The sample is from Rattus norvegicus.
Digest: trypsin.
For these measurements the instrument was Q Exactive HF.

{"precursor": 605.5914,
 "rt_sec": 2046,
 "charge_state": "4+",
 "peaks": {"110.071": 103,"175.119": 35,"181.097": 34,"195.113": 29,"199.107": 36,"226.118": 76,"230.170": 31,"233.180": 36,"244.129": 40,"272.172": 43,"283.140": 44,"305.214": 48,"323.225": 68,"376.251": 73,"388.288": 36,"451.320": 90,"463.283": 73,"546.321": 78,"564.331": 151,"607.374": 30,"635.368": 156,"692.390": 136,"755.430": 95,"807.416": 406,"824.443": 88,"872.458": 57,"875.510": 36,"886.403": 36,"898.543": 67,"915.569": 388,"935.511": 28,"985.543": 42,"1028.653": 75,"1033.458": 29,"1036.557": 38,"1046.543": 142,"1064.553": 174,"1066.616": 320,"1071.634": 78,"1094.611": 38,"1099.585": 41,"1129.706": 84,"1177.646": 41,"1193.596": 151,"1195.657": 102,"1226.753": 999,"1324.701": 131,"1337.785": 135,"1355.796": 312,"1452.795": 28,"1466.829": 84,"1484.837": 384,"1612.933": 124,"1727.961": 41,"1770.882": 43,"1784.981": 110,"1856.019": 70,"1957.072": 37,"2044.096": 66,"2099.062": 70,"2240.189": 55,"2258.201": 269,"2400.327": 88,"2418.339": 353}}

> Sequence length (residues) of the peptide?
17 residues in total.

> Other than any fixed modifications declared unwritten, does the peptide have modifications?
Yes, it bears a TMTpro tag on K7 and a TMTpro tag on K15.

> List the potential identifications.
  ASTAGDK[+304.2071]EEPTLPNK[+304.2071]PR, 99%

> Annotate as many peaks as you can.
1226.753 is y8; 915.569 is y5; 1484.837 is y10; 1355.796 is y9; 1064.553 is b8; 1193.596 is b9; 1046.543 is b8-H2O; 1337.785 is y9-H2O; 1466.829 is y10-H2O; 1129.706 is y7; 1028.653 is y6; 898.543 is y5-NH3; 305.214 is whole tag; 272.172 is y2; 1036.557 is a8; 199.107 is PT internal; 175.119 is y1; 181.097 is PT-H2O internal; 935.511 is b7

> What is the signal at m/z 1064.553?
The ion at m/z 1064.553 is b8, corresponding to the first 8 residues (ASTAGDKE), charge 1+.